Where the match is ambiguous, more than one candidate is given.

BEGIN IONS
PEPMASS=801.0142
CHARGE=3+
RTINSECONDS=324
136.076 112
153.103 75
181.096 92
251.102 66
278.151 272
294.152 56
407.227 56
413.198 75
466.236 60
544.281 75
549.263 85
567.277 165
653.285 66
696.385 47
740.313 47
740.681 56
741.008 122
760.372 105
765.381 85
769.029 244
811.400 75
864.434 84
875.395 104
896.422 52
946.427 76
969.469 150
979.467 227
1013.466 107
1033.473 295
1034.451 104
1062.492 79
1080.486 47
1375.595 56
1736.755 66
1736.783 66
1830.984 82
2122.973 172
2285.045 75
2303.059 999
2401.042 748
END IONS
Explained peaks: y(2) +M[Oxidation]K = 294.152, y(3) +L = 407.227, y(4) +H = 544.281, y(6) +SE = 760.372, y(7) +D = 875.395, y(8) +A = 946.427, y(9) +S = 1033.473, y(15) = 1736.783, y(18)^2 +STT = 1013.466, y(19) +P = 2122.973, y(20)^3 +P = 740.681, y(7)-CH4SO = 811.400, y(9)-CH4SO = 969.469, b(2)-H3PO4 = 181.096, b(3)-H3PO4 = 278.151, b(5)-H3PO4 = 466.236, b(6)-H3PO4 = 567.277, b(8)-H3PO4 = 765.381, b(9)-H3PO4 = 864.434, b(10)-H3PO4 = 979.467, precursor = 2401.042, imm. Y = 136.076
Proposed sequence: T[Phospho]PPSTTPTVDYQSADSEHLM[Oxidation]K
Estimated probability: 99%
Mods: phosphorylation on T1 and oxidation on M20 | Mass error: +0.6 ppm | Share of listed intensity explained: 58% | Cleavages seen: 11 of 20 | Precursor neutral mass: 2400.021 Da | Order not fixed by the main ion series: S4-T6, P7-Q12, S16-E17, M20-K21

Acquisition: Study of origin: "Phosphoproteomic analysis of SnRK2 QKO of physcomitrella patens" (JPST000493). Sample details: organism: Physcomitrella patens. Proteins were digested with trypsin. Spectrometer: TripleTOF 5600.